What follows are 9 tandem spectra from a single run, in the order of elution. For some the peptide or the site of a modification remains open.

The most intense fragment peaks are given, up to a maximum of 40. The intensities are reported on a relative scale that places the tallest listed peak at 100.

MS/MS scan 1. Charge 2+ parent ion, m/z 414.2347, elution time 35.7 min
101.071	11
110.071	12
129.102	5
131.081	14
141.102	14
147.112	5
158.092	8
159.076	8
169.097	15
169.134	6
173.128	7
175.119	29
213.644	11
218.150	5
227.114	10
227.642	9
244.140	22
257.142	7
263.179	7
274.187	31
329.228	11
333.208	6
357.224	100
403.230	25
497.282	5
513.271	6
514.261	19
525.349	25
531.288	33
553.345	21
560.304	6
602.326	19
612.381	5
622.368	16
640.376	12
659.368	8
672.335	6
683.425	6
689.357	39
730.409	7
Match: PAVAEAAAK
Certainty: 85%
Competing matches: something else (15%)
What each peak is:
y(1)-H2O: 129.102
a(2): 141.102
y(1): 147.112
b(2): 169.097
y(2): 218.150
y(6): 560.304
y(7): 659.368
y(8): 730.409

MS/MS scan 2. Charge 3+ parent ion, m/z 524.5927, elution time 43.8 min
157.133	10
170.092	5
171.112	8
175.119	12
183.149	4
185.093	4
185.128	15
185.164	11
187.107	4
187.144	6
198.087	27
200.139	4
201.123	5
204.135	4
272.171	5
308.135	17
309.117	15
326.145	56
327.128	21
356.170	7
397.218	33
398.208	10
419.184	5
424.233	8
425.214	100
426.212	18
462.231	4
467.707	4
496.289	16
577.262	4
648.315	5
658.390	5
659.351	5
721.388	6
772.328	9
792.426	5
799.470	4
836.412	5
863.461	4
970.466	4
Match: AVAMEVSSHGLEQGR isolated at M+1
Certainty: 50%
Competing matches: something else (50%)
What each peak is:
b(2): 171.112
y(1): 175.119
y(6): 659.351
y(9): 970.466

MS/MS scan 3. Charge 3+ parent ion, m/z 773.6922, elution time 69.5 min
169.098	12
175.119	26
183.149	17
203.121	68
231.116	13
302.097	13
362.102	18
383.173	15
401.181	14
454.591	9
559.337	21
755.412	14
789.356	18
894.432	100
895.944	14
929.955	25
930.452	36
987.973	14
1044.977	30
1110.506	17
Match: VMDDAPLTC[Carbamidomethyl]TPETDVN[Deamidated]EVRR
Certainty: 75%
Competing matches: something else (25%)
What each peak is:
AP internal: 169.098
y(1): 175.119
a(2): 203.121
b(2): 231.116
DDA internal: 302.097
MDD internal: 362.102
y(4): 559.337
y(6)-H2O: 755.412
y(13)(2+): 789.356
y(15)(2+): 894.432
y(16)(2+): 929.955
y(16)(2+) M+1: 930.452
y(18)(2+): 1044.977
y(19)(2+): 1110.506

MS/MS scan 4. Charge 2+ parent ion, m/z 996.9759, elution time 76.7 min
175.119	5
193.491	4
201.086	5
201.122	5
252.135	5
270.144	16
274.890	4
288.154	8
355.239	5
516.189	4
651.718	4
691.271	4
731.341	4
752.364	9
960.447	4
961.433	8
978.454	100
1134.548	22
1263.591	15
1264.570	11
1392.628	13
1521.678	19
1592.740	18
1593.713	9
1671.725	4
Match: LSSIAEEEGVPEATEM[Dioxidation]IR
Certainty: 85%
Competing matches: something else (15%)
What each peak is:
y(1): 175.119
AE internal: 201.086
b(2): 201.122
b(3)-H2O: 270.144
b(3): 288.154
y(6): 752.364
y(8)-H2O: 960.447
y(8)-NH3: 961.433
y(8): 978.454
y(10): 1134.548
y(11): 1263.591
y(12): 1392.628
y(13): 1521.678
y(14): 1592.740

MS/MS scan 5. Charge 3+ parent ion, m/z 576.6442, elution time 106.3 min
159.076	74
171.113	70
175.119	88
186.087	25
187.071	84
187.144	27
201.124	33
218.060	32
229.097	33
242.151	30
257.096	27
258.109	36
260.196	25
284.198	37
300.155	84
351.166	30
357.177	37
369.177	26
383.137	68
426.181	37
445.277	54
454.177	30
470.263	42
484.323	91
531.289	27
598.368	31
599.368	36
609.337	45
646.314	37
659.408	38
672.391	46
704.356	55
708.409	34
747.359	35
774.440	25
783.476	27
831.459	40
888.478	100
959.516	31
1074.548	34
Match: ADILGLAN[Deamidated]AGGDTINAIK
Certainty: 90%
What each peak is:
a(2): 159.076
AGG internal: 186.087
b(2): 187.071
GLA internal: 242.151
AN[Deamidated]A internal: 258.109
y(2): 260.196
ILG internal: 284.198
b(3): 300.155
GLAN[Deamidated] internal: 357.177
y(4): 445.277
b(5): 470.263
y(6): 659.408
y(7): 774.440
y(8): 831.459
y(9): 888.478
y(10): 959.516
y(11): 1074.548

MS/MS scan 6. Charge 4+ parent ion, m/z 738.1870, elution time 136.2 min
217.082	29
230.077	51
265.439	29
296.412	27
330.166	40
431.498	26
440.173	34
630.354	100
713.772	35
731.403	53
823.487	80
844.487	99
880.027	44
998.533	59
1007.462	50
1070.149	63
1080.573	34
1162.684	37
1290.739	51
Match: VAAGN[Deamidated]NVAIGPILLGVKAPVHILTPSATVR
Certainty: 30%
Competing matches: VAAGNN[Deamidated]VAIGPILLGVKAPVHILTPSATVR (30%); something else (40%)
What each peak is for the first candidate:
N[Deamidated]N internal: 230.077
y(6): 630.354
y(21)(3+): 713.772
y(7): 731.403
y(16)(2+): 823.487
y(8): 844.487
y(17)(2+): 880.027
y(21)(2+): 1070.149
y(12): 1290.739

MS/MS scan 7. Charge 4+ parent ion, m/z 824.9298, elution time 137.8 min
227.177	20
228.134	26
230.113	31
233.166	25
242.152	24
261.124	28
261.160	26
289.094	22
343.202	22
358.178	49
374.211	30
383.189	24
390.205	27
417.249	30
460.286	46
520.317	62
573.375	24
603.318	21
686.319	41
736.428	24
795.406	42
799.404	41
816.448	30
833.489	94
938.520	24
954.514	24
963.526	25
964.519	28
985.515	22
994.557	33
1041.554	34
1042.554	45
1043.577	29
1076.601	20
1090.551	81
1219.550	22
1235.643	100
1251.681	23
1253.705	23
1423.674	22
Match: GAGPALNDVLAGQVPIM[Oxidation]VDNLPSSMPYIK[Carbamidomethyl]AGK
Certainty: 30%
Competing matches: something else (70%)
What each peak is:
LAG internal: 242.152
PIM[Oxidation] internal: 358.178
PYI internal: 374.211
y(7)(2+): 417.249
y(4): 460.286
y(5): 573.375
PIM[Oxidation]VDN internal: 686.319
y(6): 736.428
b(9): 795.406
y(7)-NH3: 816.448
y(7): 833.489
y(8): 964.519
y(11): 1235.643
y(23)(2+): 1251.681

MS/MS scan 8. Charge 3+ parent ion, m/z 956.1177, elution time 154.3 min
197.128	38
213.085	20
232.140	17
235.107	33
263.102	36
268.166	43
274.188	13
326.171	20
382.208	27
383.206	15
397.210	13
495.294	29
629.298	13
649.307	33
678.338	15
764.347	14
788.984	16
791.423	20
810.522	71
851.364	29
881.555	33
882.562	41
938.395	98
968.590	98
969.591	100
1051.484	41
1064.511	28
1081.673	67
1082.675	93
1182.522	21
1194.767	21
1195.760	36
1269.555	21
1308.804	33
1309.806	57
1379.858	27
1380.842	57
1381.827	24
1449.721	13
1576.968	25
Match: ETIAAEDILHDLGAFSMISSDSQAMGR isolated at M+1
Certainty: 90%
What each peak is:
b(2)-H2O: 213.085
y(2): 232.140
b(3)-H2O: 326.171
b(4)-H2O: 397.210
y(6): 649.307
y(8): 851.364
y(9): 938.395
y(10): 1051.484
y(11): 1182.522
y(12): 1269.555
b(14): 1449.721

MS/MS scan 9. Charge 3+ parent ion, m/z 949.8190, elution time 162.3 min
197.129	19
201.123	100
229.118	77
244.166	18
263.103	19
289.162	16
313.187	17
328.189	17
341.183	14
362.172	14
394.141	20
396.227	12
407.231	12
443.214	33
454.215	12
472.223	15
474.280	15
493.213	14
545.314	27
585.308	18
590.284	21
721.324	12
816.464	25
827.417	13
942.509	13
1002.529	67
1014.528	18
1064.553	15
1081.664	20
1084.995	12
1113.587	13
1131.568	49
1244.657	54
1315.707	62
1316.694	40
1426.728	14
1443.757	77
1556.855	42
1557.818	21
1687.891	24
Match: DLVDFMVSGPVMIQALEGESAIAK[Carbamidomethyl]NR
Certainty: 90%
What each peak is:
PV internal: 197.129
a(2): 201.123
b(2): 229.118
DF internal: 263.103
y(2): 289.162
IQA internal: 313.187
b(3): 328.189
VSGP internal: 341.183
VDF internal: 362.172
DFM internal: 394.141
b(4): 443.214
y(3): 474.280
VDFM internal: 493.213
y(4): 545.314
b(5): 590.284
b(6): 721.324
y(7): 816.464
y(17)(2+): 942.509
y(9): 1002.529
y(19)(2+): 1014.528
y(10): 1131.568
y(11): 1244.657
y(12): 1315.707
y(13)-NH3: 1426.728
y(13): 1443.757
y(14): 1556.855
y(15): 1687.891

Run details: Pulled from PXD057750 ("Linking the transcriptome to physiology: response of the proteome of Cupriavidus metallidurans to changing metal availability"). The sample was prepared from Cupriavidus metallidurans CH34. Experimental condition: medium: Tris-buffered mineral salt medium with sodium gluconate. enzyme=trypsin. MS instrument: Orbitrap Exploris 480 | fragmentation: HCD.